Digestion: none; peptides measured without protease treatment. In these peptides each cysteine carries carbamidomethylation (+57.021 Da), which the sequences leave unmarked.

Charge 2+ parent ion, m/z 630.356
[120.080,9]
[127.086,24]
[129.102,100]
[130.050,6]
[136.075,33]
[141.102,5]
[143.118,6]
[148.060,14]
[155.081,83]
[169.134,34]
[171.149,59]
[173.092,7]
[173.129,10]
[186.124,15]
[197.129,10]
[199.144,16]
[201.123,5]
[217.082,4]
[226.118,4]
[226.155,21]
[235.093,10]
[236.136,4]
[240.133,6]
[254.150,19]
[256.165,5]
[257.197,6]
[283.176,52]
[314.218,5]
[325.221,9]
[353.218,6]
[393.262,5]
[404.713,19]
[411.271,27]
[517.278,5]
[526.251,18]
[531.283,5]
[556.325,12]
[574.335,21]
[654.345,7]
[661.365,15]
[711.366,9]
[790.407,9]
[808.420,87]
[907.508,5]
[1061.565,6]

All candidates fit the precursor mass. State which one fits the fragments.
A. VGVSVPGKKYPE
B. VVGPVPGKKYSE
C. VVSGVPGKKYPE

VVGPVPGKKYSE, option B.

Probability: 0.99
Ion assignments: 148.060 is y1 | 235.093 is y2 | 526.251 is y4 | 654.345 is y5 | 711.366 is y6 | 808.420 is y7 | 404.713 is y7^2 | 1061.565 is y10 | 531.283 is y10^2 | 199.144 is b2 | 256.165 is b3 | 353.218 is b4 | 130.050 is y1-H2O | 217.082 is y2-H2O | 790.407 is y7-H2O | 171.149 is a2 | 325.221 is a4 | 254.150 is internal VGP | 283.176 is internal PGK | 314.218 is internal GKK | 411.271 is internal PGKK | 574.335 is internal PGKKY | 661.365 is internal PGKKYS | 136.075 is immonium Y